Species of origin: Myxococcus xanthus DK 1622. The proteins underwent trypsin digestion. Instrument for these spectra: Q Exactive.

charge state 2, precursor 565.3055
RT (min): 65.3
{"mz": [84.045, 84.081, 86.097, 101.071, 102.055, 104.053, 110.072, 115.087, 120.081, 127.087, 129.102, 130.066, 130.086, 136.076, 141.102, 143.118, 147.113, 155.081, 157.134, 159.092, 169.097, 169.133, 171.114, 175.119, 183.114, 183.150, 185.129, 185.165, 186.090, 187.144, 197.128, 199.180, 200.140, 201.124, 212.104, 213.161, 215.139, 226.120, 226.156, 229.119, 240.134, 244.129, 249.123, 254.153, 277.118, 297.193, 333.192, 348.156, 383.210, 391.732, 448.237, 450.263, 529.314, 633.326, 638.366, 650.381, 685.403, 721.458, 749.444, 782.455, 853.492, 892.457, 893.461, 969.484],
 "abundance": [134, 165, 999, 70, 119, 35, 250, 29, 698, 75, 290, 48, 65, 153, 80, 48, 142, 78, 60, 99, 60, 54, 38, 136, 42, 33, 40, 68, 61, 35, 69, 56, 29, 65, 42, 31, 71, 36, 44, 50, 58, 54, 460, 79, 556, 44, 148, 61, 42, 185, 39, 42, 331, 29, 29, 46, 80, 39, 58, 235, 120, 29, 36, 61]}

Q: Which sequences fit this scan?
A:
#1 FEAPGVPVWK | confident, 99%

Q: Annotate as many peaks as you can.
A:
mz,ion
120.081,F immonium
277.118,b2
249.123,a2
529.314,y4
129.102,y1-H2O
782.455,y7
391.732,y7++
84.081,K-NH3 immonium
333.192,y2
147.113,y1
84.045,E-H2O immonium
853.492,y8
102.055,E immonium
159.092,W immonium
141.102,internal AP-CO
685.403,y6
155.081,internal PG
127.087,internal PG-CO
197.128,internal VP
130.086,y1-NH3
348.156,b3
169.097,internal AP
169.133,internal VP-CO
383.210,internal PVW
226.120,internal APG

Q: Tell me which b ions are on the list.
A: b2 and b3.

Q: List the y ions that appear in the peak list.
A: y1, y2, y4, y6, y7 and y8.